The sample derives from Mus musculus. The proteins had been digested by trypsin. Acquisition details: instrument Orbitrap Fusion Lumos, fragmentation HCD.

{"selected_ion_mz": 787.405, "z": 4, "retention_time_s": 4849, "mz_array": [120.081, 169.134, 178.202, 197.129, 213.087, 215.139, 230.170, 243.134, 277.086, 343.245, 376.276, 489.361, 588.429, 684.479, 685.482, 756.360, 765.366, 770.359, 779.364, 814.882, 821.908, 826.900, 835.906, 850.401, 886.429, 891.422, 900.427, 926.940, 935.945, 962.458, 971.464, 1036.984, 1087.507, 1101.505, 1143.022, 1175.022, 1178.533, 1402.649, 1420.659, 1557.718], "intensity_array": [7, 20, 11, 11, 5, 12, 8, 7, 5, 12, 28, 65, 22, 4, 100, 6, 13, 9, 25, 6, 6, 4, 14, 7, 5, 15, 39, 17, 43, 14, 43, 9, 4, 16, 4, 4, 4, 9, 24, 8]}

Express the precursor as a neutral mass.
Applying (m/z − 1.00728) × 4 yields 3145.591 Da.

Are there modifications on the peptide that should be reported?
Yes, it carries oxidation on M20 and a TMT 6/10/11-plex tag on K25.

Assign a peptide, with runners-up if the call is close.
ELFESDLDRISDHLEAAMEM(ox)IPVLK(tmt)
Est. probability: 98%

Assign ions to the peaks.
imm(F) = 120.081 | int PV-CO = 169.134 | int PV = 197.129 | a2 = 215.139 | intact tag = 230.170 | b2 = 243.134 | int EM(ox) = 277.086 | y4²⁺ = 343.245 | y1 = 376.276 | y2 = 489.361 | y3 = 588.429 | y4 = 685.482 | b13-H2O²⁺ = 770.359 | b13²⁺ = 779.364 | b14-H2O²⁺ = 826.900 | b14²⁺ = 835.906 | b15-H2O²⁺ = 891.422 | b15²⁺ = 900.427 | b16-H2O²⁺ = 926.940 | b16²⁺ = 935.945 | b17-H2O²⁺ = 962.458 | b17²⁺ = 971.464 | b18²⁺ = 1036.984 | b9-H2O = 1087.507 | b19²⁺ = 1101.505 | b20²⁺ = 1175.022 | b12-H2O = 1402.649 | b12 = 1420.659 | b13 = 1557.718

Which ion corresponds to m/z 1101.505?
Assignment for m/z 1101.505: b19²⁺, i.e. the first 19 residues (ELFESDLDRISDHLEAAME), charge 2+.

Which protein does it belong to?
Dimethylglycine dehydrogenase, mitochondrial (Dmgdh, Q9DBT9), residues 329 to 353.

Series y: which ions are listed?
y1, y2, y3 and y4.

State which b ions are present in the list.
b2, b12, b13, b14, b15, b16, b17, b18, b19 and b20.